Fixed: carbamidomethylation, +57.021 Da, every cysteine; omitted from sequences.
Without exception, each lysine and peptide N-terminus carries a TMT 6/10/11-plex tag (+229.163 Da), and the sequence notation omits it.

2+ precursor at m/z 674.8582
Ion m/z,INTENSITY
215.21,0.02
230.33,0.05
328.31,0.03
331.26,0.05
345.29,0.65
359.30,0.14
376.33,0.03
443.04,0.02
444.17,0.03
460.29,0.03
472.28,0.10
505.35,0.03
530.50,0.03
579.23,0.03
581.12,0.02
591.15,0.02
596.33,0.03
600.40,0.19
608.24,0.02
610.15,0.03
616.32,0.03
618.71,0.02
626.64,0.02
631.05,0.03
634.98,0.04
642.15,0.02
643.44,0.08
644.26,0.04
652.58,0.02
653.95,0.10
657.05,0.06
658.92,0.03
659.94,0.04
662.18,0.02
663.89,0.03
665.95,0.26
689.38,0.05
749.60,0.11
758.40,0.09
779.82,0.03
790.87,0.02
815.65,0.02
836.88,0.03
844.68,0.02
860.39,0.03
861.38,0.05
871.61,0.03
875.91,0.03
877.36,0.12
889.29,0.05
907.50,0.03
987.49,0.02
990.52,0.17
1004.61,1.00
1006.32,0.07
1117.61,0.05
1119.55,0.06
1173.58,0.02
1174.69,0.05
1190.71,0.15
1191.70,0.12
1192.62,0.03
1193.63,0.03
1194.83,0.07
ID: ELQASMDLGR (confidence 0.99)
Modifications: only the fixed ones
Elemental formula: C53[13C]4H98N15[15N]O19S
Calculated monoisotopic mass: 1347.7019 Da
Error: -0.1 ppm
Share of listed intensity explained: 65%
Bond coverage: 8 of 9
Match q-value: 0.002
Fragment ions: y3 345.29, y4 460.29, y7 749.60, y8 877.36, y9 990.52, b1 359.30, b2 472.28, b3 600.40, b5 758.40, b7 1004.61, b8 1117.61, b9 1174.69, y2-NH3 215.21, y3-NH3 328.31, y8-NH3 860.39, b6-H2O 871.61, b7-NH3 987.49, a1 331.26, a4 643.44, parent-H2O²⁺ 665.95

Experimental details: The biological source of the sample is Paratrimastix pyriformis. Sample conditions: material: cells; tmt channels: differential centrifugation subcellular fractions (LOPIT). The digesting enzyme was trypsin. Fragmentation: CID; instrument: Orbitrap Fusion. MS2 resolution: low (0.5 m/z tolerance).